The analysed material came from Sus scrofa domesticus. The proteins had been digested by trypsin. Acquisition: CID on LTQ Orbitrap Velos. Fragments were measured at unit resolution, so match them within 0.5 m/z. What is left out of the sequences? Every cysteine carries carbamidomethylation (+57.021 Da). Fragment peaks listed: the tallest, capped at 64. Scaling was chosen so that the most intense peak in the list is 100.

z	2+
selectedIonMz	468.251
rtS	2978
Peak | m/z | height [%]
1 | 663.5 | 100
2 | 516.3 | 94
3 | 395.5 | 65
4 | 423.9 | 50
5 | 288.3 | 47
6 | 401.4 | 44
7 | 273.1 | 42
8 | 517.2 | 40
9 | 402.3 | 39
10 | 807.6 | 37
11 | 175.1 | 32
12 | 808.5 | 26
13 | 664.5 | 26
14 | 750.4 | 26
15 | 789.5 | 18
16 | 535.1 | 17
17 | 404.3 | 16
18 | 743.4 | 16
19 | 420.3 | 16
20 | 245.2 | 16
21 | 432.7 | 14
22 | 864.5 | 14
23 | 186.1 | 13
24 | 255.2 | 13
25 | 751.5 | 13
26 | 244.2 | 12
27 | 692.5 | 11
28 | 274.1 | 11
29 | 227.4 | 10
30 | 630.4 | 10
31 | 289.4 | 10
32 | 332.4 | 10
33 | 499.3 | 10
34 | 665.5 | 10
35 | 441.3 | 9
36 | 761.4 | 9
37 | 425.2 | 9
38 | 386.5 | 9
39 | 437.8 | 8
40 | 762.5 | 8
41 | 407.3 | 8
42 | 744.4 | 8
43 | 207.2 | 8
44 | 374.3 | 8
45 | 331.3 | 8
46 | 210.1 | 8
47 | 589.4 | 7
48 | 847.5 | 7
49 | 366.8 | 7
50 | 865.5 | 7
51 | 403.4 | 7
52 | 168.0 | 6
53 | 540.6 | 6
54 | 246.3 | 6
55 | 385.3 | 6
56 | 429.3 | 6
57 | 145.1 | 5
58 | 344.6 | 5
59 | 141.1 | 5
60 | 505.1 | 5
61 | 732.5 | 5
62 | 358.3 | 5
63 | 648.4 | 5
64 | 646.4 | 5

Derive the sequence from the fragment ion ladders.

Taking the precursor at m/z 468.251 with its charge of 2+, we get a neutral mass of 934.487 Da.

y ladder, starting at 19.018 for water plus a proton, read from the C-terminus:
y1 175.1: +156.1 = R
y2 288.3: +113.2 = L/I
y3 401.4: +113.1 = L/I
y4 516.3: +114.9 = D
y5 663.5: +147.2 = F
y6 750.4: +86.9 = S
y7 807.6: +57.2 = G
y8 864.5: +56.9 = G
Mass difference, last y ion to MH+: 71.0 = A

From the N-terminus, the b series, with one proton (1.007) as its origin:
b 186.1: +185.1 = a gap, perhaps A + N, or G + K/Q
b 273.1: +87.0 = S
b 420.3: +147.2 = F
b 535.1: +114.8 = D
b 648.4: +113.3 = L/I
b 761.4: +113.0 = L/I
MH+ less water exceeds the last b ion by 156.1, corresponding to R

Match = AGGSFDLLR, mass (calc.) = 934.487 Da. The mass differences alone cannot distinguish L from I.

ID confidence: confident
Marked peaks: 168.0 is b3-H2O, 175.1 is y1, 186.1 is b3, 255.2 is b4-H2O, 273.1 is b4, 288.3 is y2, 332.4 is y5^2, 401.4 is y3, 404.3 is y7^2, 420.3 is b5, 432.7 is y8^2, 499.3 is y4-NH3, 516.3 is y4, 517.2 is y4 13C, 535.1 is b6, 630.4 is b7-H2O, 646.4 is y5-NH3, 648.4 is b7, 663.5 is y5, 664.5 is y5 13C, 732.5 is y6-H2O, 743.4 is b8-H2O, 744.4 is b8-H2O 13C, 750.4 is y6, 751.5 is y6 13C, 761.4 is b8, 789.5 is y7-H2O, 807.6 is y7, 847.5 is y8-NH3, 864.5 is y8, 865.5 is y8 13C